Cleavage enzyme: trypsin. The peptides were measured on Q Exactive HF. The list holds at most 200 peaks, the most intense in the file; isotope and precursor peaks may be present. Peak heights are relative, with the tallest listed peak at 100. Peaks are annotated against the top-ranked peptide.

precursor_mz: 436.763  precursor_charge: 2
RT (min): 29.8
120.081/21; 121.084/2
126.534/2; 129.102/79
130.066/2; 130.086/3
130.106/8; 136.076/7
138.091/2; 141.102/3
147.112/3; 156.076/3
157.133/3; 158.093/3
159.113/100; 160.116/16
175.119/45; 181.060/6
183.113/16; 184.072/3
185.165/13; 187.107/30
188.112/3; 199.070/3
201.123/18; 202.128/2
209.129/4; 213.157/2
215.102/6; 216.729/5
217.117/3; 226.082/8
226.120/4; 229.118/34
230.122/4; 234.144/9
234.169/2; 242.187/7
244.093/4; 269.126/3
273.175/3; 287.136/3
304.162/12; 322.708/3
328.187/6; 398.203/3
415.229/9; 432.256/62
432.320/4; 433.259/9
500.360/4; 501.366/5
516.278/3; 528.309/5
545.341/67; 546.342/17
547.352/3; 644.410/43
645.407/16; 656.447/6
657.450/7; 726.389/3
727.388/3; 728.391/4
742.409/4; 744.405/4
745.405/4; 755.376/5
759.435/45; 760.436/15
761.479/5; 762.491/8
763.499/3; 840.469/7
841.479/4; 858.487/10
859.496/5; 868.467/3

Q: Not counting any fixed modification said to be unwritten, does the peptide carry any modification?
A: No modification to report.

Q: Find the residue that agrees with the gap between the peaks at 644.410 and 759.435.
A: A residue mass of 115.027, that of aspartate (D), matches the observed gap of 115.025.

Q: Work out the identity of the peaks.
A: y1-NH3 158.093, y1 175.119, int. DV-CO 187.107, int. DV-CO iso1 188.112, a2 201.123, a2 iso1 202.128, int. DV 215.102, b2 229.118, b2 iso1 230.122, int. IK 242.187, y4++ 273.175, y2-NH3 287.136, y2 304.162, y5++ 322.708, b3 328.187, y3-NH3 415.229, y3 432.256, y3 iso1 433.259, y4-NH3 528.309, y4 545.341, y4 iso1 546.342, y5 644.410, y6-NH3 742.409, y6 759.435, y6 iso1 760.436

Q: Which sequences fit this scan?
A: LDVIKER, confident

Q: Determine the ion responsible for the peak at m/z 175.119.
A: m/z 175.119, ion y1, the last residue (R), charge 1+.

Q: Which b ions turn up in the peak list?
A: b2 and b3.